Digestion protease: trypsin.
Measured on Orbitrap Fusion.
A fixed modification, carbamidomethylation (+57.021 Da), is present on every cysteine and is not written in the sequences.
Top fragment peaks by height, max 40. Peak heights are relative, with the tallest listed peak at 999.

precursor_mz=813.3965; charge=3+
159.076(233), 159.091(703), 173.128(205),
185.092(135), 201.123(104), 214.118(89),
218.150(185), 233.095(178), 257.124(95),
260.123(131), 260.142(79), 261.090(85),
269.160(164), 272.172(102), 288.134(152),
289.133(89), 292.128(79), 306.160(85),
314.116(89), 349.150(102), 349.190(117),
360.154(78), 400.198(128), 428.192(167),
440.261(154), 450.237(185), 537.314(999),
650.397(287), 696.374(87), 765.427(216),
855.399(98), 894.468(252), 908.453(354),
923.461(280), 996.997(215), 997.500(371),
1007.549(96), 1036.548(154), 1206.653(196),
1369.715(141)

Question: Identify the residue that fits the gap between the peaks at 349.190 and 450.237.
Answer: The two peaks differ by 101.047; this matches threonine (T), residue mass 101.048.

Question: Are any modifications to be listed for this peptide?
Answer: None.

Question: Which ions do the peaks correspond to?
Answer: y2 +AK 218.15 | y3 +M 349.19 | y4 +T 450.24 | y6 +FV 696.37 | y8 +PD 908.45 | y9 +K 1036.55 | y11 +GI 1206.65 | y12 +Y 1369.72 | y16++ 923.46 | y17++ +F 997.00 | b2 +TG 159.08 | b3 +T 260.12 | y2-NH3 201.12 | b4-H2O 428.19 | internal TM 233.10 | internal QQ 257.12 | internal TW 288.13 | internal YQ 292.13 | internal GYQ 349.15 | internal PDF 360.15 | W immonium 159.09 | y17++ M+1 997.50

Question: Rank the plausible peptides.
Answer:
* TGTWFGYQQYGIKPDFVTMAK (almost certain, 99%)
Likely also present: EMAADNKILGQFNLEDIPPAPR, 3+, precursor 813.75. Ions: b2 261.09 | y2 272.17 | y4 440.26 | y5 537.31 | y6 650.40 | y7 765.43 | y8 894.47 | y9 1007.55